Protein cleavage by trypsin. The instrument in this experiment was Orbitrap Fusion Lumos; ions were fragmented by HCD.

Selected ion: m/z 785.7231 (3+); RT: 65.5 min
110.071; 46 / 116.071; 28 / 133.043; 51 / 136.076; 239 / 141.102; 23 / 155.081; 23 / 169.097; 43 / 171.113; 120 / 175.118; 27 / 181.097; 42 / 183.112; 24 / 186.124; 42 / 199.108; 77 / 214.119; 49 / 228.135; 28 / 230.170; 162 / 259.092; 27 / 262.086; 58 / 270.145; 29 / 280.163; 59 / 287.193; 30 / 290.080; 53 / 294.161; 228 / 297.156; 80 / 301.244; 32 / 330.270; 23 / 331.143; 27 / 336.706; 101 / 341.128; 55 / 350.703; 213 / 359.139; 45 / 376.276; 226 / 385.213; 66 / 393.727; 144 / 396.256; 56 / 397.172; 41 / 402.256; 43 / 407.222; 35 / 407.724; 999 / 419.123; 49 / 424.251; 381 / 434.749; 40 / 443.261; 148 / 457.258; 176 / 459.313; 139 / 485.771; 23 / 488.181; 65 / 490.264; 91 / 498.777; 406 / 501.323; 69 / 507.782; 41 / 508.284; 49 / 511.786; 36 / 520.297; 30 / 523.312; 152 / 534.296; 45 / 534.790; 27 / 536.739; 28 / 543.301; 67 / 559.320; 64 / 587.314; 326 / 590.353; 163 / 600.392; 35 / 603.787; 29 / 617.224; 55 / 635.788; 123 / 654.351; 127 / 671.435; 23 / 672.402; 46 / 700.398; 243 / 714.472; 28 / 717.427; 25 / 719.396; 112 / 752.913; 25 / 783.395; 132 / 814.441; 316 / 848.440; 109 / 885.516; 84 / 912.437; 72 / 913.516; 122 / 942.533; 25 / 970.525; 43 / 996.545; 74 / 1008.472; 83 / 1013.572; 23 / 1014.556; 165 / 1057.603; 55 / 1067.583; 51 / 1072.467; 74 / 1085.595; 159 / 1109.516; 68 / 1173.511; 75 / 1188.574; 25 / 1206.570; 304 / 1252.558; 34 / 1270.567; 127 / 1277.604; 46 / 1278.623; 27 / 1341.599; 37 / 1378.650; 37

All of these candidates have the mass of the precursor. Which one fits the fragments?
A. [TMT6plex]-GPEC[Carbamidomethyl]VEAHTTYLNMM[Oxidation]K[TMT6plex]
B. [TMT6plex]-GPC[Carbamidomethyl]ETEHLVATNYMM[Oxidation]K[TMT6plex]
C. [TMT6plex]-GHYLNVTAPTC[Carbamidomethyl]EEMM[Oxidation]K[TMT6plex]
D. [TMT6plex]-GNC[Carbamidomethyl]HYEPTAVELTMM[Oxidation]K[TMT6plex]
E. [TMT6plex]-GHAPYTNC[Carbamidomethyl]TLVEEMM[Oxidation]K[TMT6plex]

C.

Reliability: 98%
Interpreted peaks:
- 407.724: b5²⁺
- 498.777: b7-H2O²⁺
- 424.251: b2
- 587.314: b3
- 814.441: b5
- 1206.570: y8-CH4SO
- 700.398: b4
- 136.076: Y immonium
- 294.161: b3²⁺
- 376.276: y1
- 350.703: b4²⁺
- 457.258: b6²⁺
- 1014.556: b7
- 590.353: y3-CH4SO
- 230.170: cleaved tag
- 1085.595: b8
- 523.312: y2
- 459.313: y2-CH4SO
- 783.395: y4
- 1270.567: y8
- 654.351: y3
- 635.788: y8²⁺
- 913.516: b6
- 171.113: internal-PT-CO
- 719.396: y4-CH4SO
- 848.440: y5-CH4SO
- 490.264: internal-YLNV
- 885.516: a6
- 1008.472: y6-CH4SO
- 199.108: internal-PT
- 1173.511: y7
- 996.545: b7-H2O
- 1072.467: y6
- 912.437: y5
- 1109.516: y7-CH4SO
- 543.301: b8²⁺
- 488.181: internal-PTC[Carbamidomethyl]E
- 559.320: a3
- 262.086: internal-TC[Carbamidomethyl]
- 396.256: a2
- 1057.603: a8
- 341.128: internal-PTC[Carbamidomethyl]-H2O
- 617.224: internal-PTC[Carbamidomethyl]EE
- 290.080: internal-C[Carbamidomethyl]E
- 1067.583: b8-H2O
- 133.043: C(cam) immonium
- 419.123: internal-C[Carbamidomethyl]EE
- 214.119: internal-NV
- 508.284: b7²⁺ M+1
- 1277.604: y9-CH4SO
- 672.402: a4
- 110.071: H immonium
- 534.296: b8-H2O²⁺
- 359.139: internal-PTC[Carbamidomethyl]
- 169.097: internal-AP
- 181.097: internal-PT-H2O
- 186.124: internal-NV-CO
- 507.782: b7²⁺
- 1378.650: y10-CH4SO
- 1341.599: y9
- 1252.558: y8-H2O
- 287.193: b1
- 270.145: internal-TAP
- 603.787: y8-CH4SO²⁺
- 228.135: internal-LN
- 536.739: y6²⁺
- 1278.623: y9-CH4SO M+1
- 259.092: internal-EE
- 534.790: b8-NH3²⁺
- 141.102: internal-AP-CO